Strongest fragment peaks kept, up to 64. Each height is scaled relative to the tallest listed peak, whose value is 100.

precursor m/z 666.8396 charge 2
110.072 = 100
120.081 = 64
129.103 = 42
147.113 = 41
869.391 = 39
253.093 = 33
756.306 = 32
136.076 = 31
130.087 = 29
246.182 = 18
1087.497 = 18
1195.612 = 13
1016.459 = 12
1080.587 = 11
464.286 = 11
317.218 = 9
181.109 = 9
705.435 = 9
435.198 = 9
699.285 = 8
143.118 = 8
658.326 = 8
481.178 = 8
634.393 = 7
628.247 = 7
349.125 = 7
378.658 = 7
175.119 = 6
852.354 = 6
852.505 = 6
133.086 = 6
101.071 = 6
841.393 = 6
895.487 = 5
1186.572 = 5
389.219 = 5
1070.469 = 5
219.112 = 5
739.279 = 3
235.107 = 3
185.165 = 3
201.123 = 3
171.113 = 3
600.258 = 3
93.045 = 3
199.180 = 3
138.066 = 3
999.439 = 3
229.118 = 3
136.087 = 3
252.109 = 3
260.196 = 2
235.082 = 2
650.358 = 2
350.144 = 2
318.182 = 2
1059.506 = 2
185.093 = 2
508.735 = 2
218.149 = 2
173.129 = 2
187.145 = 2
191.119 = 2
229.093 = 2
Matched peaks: 147.113 [y1+]; 246.182 [y2+]; 317.218 [y3+]; 464.286 [y4+]; 634.393 [y6+]; 705.435 [y7+]; 852.505 [y8+]; 1195.612 [y11+]; 252.109 [b2+]; 481.178 [b4+]; 628.247 [b5+]; 699.285 [b6+]; 350.144 [b6++]; 756.306 [b7+]; 378.658 [b7++]; 869.391 [b8+]; 435.198 [b8++]; 1016.459 [b9+]; 508.735 [b9++]; 1087.497 [b10+]; 1186.572 [b11+]; 129.103 [y1-H2O+]; 130.087 [y1-NH3+]; 235.082 [b2-NH3+]; 349.125 [b3-H2O+]; 739.279 [b7-NH3+]; 852.354 [b8-NH3+]; 999.439 [b9-NH3+]; 1070.469 [b10-NH3+]; 841.393 [a8+]; 1059.506 [a10+]; 658.326 [precursor-NH3++]; 143.118 [int GL-CO]; 171.113 [int GL]; 191.119 [int FA-CO]; 219.112 [int FA]; 318.182 [int GLF]; 389.219 [int FAGL]; 110.072 [imm. H]; 120.081 [imm. F]
Suggested sequence: HNDNFAGLFAVK, probability 99%
Modifications: none; Chemical formula: C61H89N17O17; Monoisotopic mass: 1331.6622 Da; Intensity explained: 79%; Order taken from the database: D3-N4

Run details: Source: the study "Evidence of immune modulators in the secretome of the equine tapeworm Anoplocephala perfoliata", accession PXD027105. The enzyme used for digestion was trypsin. Spectra from Q Exactive HF.